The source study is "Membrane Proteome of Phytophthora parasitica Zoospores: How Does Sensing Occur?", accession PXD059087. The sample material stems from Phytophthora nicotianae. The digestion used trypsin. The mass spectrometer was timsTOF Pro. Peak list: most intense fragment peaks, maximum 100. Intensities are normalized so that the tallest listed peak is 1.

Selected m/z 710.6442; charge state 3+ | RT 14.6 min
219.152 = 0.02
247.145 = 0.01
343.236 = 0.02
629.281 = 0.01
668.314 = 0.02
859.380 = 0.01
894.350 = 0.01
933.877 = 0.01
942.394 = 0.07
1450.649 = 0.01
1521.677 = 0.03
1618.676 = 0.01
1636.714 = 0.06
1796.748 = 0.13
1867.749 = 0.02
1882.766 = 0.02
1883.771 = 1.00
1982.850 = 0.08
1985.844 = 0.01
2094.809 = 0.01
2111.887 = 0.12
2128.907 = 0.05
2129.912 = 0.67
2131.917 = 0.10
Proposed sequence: FVSC(+57.02)DADNAYKDDNGDPVK, almost certain, 99%
Mass error: +4.7 ppm; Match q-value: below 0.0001; Observed mass: 2128.911 Da; Order taken from the database: N8-K11, D12-D16, P17-K19
Assignments: 1883.77 y17; 2129.91 precursor; 1796.75 y16; 1982.85 y18; 942.39 y17(2+); 1636.71 y15; 1521.68 y14; 219.15 a2; 668.31 y12(2+); 343.24 y3; 933.88 b17-H2O(2+); 1450.65 y13; 894.35 b16(2+); 247.15 b2; 859.38 y8